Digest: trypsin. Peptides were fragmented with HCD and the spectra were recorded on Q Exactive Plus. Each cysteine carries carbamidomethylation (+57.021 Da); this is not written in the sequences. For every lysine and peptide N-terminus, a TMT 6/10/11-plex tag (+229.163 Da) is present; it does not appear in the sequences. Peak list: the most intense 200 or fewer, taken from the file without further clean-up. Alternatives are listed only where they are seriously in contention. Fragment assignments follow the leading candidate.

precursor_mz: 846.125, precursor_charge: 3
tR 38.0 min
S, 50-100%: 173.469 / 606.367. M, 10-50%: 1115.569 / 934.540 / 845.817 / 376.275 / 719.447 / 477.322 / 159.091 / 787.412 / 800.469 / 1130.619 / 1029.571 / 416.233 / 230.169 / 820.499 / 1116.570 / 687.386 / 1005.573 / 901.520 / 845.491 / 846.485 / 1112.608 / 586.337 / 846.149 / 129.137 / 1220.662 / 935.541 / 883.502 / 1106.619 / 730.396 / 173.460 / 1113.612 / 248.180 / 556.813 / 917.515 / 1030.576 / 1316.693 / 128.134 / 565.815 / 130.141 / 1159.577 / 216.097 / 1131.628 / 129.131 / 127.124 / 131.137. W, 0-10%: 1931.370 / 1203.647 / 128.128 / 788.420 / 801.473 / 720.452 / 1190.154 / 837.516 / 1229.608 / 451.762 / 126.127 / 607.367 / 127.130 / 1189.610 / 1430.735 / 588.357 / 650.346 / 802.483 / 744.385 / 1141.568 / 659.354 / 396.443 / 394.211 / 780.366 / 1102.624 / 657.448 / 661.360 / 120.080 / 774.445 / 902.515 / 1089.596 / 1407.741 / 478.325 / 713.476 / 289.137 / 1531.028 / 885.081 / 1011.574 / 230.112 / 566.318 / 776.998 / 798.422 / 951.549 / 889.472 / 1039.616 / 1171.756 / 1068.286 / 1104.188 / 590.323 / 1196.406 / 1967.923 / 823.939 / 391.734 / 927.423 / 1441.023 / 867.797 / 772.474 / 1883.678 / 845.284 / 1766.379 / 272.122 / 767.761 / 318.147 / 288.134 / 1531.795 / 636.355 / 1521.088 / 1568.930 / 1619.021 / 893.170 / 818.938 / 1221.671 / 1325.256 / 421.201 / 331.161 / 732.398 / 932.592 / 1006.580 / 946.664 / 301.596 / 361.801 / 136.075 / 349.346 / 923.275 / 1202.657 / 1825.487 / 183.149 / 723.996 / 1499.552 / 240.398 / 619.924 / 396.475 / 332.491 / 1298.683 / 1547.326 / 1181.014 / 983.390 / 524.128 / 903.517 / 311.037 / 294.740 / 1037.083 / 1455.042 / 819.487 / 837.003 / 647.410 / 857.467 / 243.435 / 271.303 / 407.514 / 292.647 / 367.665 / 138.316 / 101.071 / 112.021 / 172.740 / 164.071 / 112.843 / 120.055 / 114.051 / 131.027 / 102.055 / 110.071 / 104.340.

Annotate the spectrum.
y3 606.367; y6 934.540; y1 376.275; y4 719.447; y2 477.322; W immonium 159.091; b6 800.469; b9 1130.619; b8 1029.571; b2 416.233; cleaved tag 230.169; y5 820.499; b5 687.386; y7 1005.573; b7 901.520; b9-H2O 1112.608; b4 586.337; tag reporter 129.137; y9 1220.662; y6+i 935.541; b7-H2O 883.502; y8 1106.619; b9-H2O+i 1113.612; y6-NH3 917.515; b8+i 1030.576; b10 1316.693; tag reporter 128.134; tag reporter 130.141; int(NT) 216.097; b9+i 1131.628; tag reporter 129.131; tag reporter 127.124; tag reporter 131.137; y9-NH3 1203.647; tag reporter 128.128; b6+i 801.473; y4+i 720.452; tag reporter 126.127; y3+i 607.367; tag reporter 127.130; b11 1430.735; y3-H2O 588.357; b6+2i 802.483; a9 1102.624; y8-NH3 1089.596; y2+i 478.325; b8-H2O 1011.574; int(TQ) 230.112; a6 772.474; int(TW) 288.134; b12 1531.795; y9+i 1221.671; int(TQT) 331.161; y7+i 1006.580; y9-H2O 1202.657; b10-H2O 1298.683; Q immonium 101.071; E immonium 102.055

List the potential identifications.
AN[Deamidated]GLTLTQTWNTANTLETK (0.98)

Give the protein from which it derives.
Mitochondrial outer membrane protein porin (CTHT_0063120, G0SEB1, Chaetomium thermophilum), residues 65 to 83.

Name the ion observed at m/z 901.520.
m/z 901.520 is identified as b7, representing the first 7 residues (ANGLTLT), charge 1+.

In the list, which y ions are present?
y1, y2, y3, y4, y5, y6, y7, y8 and y9.